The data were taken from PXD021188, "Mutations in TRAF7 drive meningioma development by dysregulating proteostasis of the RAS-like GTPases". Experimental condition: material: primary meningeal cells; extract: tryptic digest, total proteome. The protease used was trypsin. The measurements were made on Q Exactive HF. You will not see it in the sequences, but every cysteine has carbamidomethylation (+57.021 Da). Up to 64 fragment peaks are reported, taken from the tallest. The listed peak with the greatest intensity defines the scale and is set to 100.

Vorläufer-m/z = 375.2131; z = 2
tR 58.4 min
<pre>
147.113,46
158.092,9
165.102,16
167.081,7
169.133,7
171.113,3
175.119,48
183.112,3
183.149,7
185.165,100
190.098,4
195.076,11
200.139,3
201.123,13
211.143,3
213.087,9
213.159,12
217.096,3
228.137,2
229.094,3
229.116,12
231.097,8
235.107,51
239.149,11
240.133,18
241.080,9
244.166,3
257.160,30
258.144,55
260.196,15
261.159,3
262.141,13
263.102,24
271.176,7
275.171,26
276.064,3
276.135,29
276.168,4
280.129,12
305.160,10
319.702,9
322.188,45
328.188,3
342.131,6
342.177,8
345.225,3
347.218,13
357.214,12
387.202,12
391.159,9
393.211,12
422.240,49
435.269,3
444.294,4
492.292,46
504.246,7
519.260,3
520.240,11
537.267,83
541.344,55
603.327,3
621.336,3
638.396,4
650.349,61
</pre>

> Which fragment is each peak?
147.113 y1 +K; 393.211 y3 +M[+15.9949]V; 492.292 y4 +V; 171.113 b2 +AV; 258.144 b3 +S; 357.214 b4 +V; 504.246 b5 +M[+15.9949]; 603.327 b6 +V; 240.133 b3-H2O

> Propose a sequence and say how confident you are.
AVSVM[+15.9949]VK (fairly confident)

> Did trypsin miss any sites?
No missed sites.

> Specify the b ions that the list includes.
b2, b3, b4, b5 and b6.

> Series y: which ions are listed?
y1, y3 and y4.

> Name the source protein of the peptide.
Titin (TTN, Q8WZ42), residues 30057 to 30063.